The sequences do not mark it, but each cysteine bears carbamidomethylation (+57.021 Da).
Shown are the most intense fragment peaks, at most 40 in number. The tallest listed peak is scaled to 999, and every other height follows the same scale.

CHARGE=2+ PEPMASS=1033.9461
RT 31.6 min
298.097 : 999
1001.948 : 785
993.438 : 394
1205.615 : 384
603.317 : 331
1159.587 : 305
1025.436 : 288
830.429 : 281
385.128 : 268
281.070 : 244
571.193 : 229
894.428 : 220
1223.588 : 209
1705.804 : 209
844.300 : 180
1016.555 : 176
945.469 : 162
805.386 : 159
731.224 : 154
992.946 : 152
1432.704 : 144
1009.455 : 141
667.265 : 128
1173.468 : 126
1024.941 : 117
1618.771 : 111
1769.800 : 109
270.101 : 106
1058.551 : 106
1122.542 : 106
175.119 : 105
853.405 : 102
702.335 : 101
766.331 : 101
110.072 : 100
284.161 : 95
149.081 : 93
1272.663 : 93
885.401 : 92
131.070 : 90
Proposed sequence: CHSGECITLDKVCNM(+15.99)AR (firm)
Chemical formula: C80H135N27O29S4; Backbone bonds with an ion: 11 of 16; From protein: Low-density lipoprotein receptor (LDLR, P01130); Measured neutral mass: 2065.878 Da
Explained peaks: y1 at 175.119; y5 at 667.265; y6 at 766.331; y7 at 894.428; y8 at 1009.455; y9 at 1122.542; y10 at 1223.588; y15 at 1769.800; y15++ at 885.401; b2 at 298.097; b3 at 385.128; b5 at 571.193; b6 at 731.224; b7 at 844.300; b10 at 1173.468; y6-CH4SO at 702.335; y7-CH4SO at 830.429; y10-CH4SO at 1159.587; y12-CH4SO at 1432.704; y14-CH4SO at 1618.771; y15-CH4SO at 1705.804; y15-CH4SO++ at 853.405; a2 at 270.101; p-CH4SO++ at 1001.948; p-H2O++ at 1024.941; p-NH3++ at 1025.436; immonium H at 110.072

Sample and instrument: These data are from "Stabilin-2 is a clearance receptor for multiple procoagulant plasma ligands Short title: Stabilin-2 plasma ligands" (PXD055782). Organism: Homo sapiens. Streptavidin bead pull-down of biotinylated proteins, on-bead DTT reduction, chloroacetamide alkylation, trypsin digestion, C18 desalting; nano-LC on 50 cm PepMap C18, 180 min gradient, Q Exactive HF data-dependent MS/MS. Experimental condition: material: cultured cells incubated with human plasma; treatment: human plasma and biotin (TurboID proximity labeling); extract: streptavidin pull-down of biotinylated proteins. Protease: trypsin. Fragmentation by HCD.